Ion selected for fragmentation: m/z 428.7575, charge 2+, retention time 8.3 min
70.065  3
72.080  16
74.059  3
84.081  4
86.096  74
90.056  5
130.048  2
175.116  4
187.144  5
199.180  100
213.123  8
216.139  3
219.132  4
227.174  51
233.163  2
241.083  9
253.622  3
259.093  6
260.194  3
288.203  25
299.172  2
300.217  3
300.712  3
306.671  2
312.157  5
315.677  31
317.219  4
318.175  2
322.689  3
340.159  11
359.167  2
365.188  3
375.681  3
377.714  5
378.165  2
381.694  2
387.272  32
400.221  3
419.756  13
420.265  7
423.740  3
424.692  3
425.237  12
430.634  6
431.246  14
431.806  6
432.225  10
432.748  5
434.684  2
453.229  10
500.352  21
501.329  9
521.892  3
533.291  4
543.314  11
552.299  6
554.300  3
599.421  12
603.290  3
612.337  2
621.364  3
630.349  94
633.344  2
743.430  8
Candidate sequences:
  LLPDTLGK (possible)
Observed mass: 855.500 Da
Fragment ions:
a2	199.180
y6	630.349
L/I immonium	86.096
b2	227.174
y6++	315.677
prec-H2O++	419.756
y7	743.430
K-NH3 immonium	84.081
y3	317.219
y5	533.291
P immonium	70.065
T immonium	74.059
y6-H2O++	306.671
y6-H2O	612.337

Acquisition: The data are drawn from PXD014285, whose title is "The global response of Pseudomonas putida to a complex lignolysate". Taxon: Pseudomonas putida KT2440. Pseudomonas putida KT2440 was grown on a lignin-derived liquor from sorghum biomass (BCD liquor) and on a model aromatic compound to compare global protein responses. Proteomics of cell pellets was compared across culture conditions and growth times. The sample: strain: KT2440; material: cell pellet; time: 10 hours. Proteins were proteolysed with trypsin. What were the spectra measured on? 6550 iFunnel Q-TOF LC/MS.